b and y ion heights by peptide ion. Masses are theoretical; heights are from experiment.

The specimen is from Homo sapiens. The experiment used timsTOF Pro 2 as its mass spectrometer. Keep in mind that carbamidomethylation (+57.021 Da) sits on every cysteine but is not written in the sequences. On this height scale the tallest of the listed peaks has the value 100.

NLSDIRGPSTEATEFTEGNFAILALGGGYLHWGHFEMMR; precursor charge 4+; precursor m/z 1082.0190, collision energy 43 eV
(1354.149 61) y24^2+;
(1303.625 71) y23^2+;
(1084.000 25) b20^2+;
(1044.519 100) y18^2+;
(1010.466 43) b19^2+;
(987.977 78) y17^2+;
(907.391 20) y7;
(895.916 86) y15^2+;
(860.413 53) b16^2+;
(839.374 96) y14^2+;
(699.378 22) b6;
(671.833 57) b13^2+;
(430.193 49) b4

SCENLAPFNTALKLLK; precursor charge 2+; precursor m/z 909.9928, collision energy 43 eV
(1571.916 41) y14;
(1442.873 20) y13;
(1328.830 23) y12;
(1318.610 22) b12;
(1215.746 50) y11;
(1205.526 38) b11;
(1144.709 54) y10;
(1134.488 68) b10;
(1047.656 19) y9;
(919.398 23) b8;
(900.588 26) y8;
(786.545 10) y7;
(685.497 41) y6;
(675.277 46) b6;
(614.460 38) y5;
(604.240 100) b5;
(501.376 74) y4;
(491.155 48) b4;
(377.113 49) b3;
(373.281 55) y3;
(260.197 9) y2;
(248.070 10) b2

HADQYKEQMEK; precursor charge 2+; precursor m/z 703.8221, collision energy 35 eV
(1269.578 54) y10;
(1198.541 31) y9;
(1131.489 38) b9;
(1083.514 77) y8;
(1000.448 34) b8;
(955.455 20) y7;
(792.392 17) y6;
(743.347 38) b6;
(664.297 82) y5;
(615.252 65) b5;
(535.254 51) y4;
(452.189 35) b4;
(407.196 100) y3;
(324.130 32) b3